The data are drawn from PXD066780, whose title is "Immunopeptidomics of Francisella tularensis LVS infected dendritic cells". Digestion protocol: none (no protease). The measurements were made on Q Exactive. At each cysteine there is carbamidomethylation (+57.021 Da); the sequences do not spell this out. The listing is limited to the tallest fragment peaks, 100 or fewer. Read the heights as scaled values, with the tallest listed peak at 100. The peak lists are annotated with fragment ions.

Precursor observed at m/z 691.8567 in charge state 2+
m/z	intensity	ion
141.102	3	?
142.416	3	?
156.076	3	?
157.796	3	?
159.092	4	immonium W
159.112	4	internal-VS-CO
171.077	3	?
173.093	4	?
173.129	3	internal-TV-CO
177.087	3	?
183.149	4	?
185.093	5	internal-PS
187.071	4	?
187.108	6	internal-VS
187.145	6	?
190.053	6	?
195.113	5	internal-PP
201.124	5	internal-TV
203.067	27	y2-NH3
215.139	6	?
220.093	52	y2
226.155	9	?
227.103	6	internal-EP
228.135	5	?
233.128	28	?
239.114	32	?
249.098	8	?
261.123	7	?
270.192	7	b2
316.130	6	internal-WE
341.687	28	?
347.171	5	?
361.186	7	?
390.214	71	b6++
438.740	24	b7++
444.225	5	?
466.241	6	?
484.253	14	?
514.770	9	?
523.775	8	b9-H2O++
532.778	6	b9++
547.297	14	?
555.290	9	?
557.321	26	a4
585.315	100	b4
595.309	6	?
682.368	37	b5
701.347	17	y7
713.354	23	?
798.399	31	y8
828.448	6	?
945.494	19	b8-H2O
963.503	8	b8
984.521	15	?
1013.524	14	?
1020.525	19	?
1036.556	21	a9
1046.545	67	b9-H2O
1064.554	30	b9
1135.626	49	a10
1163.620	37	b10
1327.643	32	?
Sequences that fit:
  LRWEPPPSTVSN (0.99)
Modified residues: none | Formula: C62H95N17O19 | Error: -0.1 ppm | Matched intensity: 66% | Bonds covered: 8 of 11